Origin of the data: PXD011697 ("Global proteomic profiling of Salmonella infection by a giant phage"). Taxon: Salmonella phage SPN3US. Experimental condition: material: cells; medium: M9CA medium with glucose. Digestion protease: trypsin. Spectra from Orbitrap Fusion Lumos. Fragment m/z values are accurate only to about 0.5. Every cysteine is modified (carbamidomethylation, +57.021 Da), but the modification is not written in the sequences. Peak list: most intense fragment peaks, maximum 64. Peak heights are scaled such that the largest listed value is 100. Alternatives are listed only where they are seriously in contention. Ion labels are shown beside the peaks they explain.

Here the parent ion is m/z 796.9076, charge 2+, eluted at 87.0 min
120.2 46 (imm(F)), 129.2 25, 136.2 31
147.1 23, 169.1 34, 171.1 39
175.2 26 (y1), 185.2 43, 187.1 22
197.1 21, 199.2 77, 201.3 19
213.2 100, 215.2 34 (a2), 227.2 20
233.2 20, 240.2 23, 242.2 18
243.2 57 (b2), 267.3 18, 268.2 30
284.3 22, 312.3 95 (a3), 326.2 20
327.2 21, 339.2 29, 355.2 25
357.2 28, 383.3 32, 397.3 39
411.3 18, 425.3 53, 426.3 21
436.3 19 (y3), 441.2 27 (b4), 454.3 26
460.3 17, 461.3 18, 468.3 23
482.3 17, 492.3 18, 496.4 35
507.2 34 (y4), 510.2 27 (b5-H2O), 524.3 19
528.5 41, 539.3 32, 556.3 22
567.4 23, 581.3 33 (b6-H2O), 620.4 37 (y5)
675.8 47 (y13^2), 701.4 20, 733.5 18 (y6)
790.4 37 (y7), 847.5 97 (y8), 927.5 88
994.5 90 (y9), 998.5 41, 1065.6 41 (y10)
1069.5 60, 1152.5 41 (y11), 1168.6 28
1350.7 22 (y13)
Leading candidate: (+26)-TDPTSAFGGIIAFNR
ID confidence: 0.85
Other contenders: none of these (0.15)
Calculated mass: 1591.7995 Da
Mass error: +0.7 ppm
Matched intensity: 37%
Backbone bonds with an ion: 11 of 14
Measured neutral mass: 1591.801 Da
Residues whose order the peaks leave open: T1-D2, P3-T4, F13-N14